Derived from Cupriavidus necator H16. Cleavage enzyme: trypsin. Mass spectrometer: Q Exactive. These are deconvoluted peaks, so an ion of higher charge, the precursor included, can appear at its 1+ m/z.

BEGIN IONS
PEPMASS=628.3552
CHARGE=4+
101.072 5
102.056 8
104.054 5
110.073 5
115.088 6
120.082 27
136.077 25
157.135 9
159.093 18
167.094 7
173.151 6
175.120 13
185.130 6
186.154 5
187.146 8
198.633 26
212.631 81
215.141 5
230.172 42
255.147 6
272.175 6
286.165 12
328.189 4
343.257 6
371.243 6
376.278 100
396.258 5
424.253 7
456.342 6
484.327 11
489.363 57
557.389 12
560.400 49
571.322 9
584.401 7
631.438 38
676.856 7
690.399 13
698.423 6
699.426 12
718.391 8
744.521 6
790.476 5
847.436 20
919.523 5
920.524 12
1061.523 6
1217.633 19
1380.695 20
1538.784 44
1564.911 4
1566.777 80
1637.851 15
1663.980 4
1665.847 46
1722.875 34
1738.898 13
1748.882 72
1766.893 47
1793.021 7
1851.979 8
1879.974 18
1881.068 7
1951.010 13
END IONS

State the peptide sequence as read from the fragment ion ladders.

Precursor (4+) at m/z 628.3552: neutral mass 2509.392 Da.

y series, C-terminal end first, starting from the mass of water plus a proton (19.018):
y1 376.278: +357.260 = K(+229.16)
y2 489.363: +113.085 = L/I
y3 560.400: +71.037 = A
y4 631.438: +71.038 = A
y5 744.521: +113.083 = L/I
y? 1564.911: +820.390 = a gap, not read here
y? 1663.980: +99.069 = V
y? 1793.021: +129.041 = E
MH+ - last y ion: 717.38 = a gap, not read here

The b series is read from the N-terminus and starts from a proton (1.007):
b1 424.253: +423.246 = H(+57.02) with the terminal +229.16
b2 571.322: +147.069 = F
b3 718.391: +147.069 = F
b4 847.436: +129.045 = E
b6 1061.523: +214.087 = possibly D + V (order not shown)
b7 1217.633: +156.110 = R
b8 1380.695: +163.062 = Y
b9 1566.777: +186.082 = W
b10 1665.847: +99.070 = V
b11 1766.893: +101.046 = T
b12 1879.974: +113.081 = L/I
b13 1951.010: +71.036 = A
Going from the last b ion to the whole peptide (MH+ minus water): 541.38 = a gap, not read here

From b 1061.523, y 1564.911 and the neutral mass: 115.03 = D

With a calculated mass of 2509.389 Da, (+229.16)-H(+57.02)FFEVDRYWVTLAALK(+229.16) is the matched peptide. The mass differences alone cannot distinguish L from I.

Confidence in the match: 90%
Peak assignments: {"y1": 376.278, "b1++": 212.631, "b9": 1566.777, "b11-H2O": 1748.882, "y2": 489.363, "y3": 560.400, "b11": 1766.893, "b10": 1665.847, "a9": 1538.784, "intact tag": 230.172, "y4": 631.438, "Imm-F": 120.082, "Imm-Y": 136.077, "b4": 847.436, "b8": 1380.695, "b7": 1217.633, "Imm-W": 159.093, "b12": 1879.974, "a10": 1637.851, "b13": 1951.010, "a3": 690.399, "a11": 1738.898, "b2++": 286.165, "b2": 571.322, "int. LA-CO": 157.135, "a12": 1851.979, "int. TL-CO": 187.146, "b3": 718.391, "Imm-E": 102.056, "b1": 424.253, "y13": 1793.021, "int. LA": 185.130, "b6": 1061.523, "y5": 744.521, "Imm-H": 110.073, "int. TL": 215.141, "a1": 396.258, "y12": 1663.980, "y11": 1564.911}